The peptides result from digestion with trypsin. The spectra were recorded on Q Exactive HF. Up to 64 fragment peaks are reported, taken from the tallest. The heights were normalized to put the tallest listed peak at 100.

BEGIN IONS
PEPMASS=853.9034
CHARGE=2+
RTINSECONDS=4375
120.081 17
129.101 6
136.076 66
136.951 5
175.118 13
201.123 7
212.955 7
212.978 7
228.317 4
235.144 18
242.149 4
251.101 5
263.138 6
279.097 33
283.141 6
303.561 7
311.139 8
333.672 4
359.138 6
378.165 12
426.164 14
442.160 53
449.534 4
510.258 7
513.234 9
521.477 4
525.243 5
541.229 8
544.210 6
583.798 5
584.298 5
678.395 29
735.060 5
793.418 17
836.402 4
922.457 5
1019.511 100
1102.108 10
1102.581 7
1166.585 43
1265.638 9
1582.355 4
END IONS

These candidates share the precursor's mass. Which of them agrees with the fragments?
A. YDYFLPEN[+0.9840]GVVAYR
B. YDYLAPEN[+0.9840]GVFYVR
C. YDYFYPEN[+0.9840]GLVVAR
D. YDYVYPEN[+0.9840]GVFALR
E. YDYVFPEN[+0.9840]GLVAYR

(E)
Match counts for b and y ions: 4 for A, 4 for B, 4 for C, 7 for D and 12 for E.

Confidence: confident, 99%
Peaks accounted for: 175.118: y(1)+, 678.395: y(6)+, 793.418: y(7)+, 922.457: y(8)+, 1019.511: y(9)+, 510.258: y(9)++, 1166.585: y(10)+, 583.798: y(10)++, 1265.638: y(11)+, 279.097: b(2)+, 442.160: b(3)+, 541.229: b(4)+, 251.101: a(2)+, 513.234: a(4)+, 235.144: int(YV-CO), 263.138: int(YV), 378.165: int(DYV), 120.081: imm F, 136.076: imm Y, 584.298: y(10)++ isotope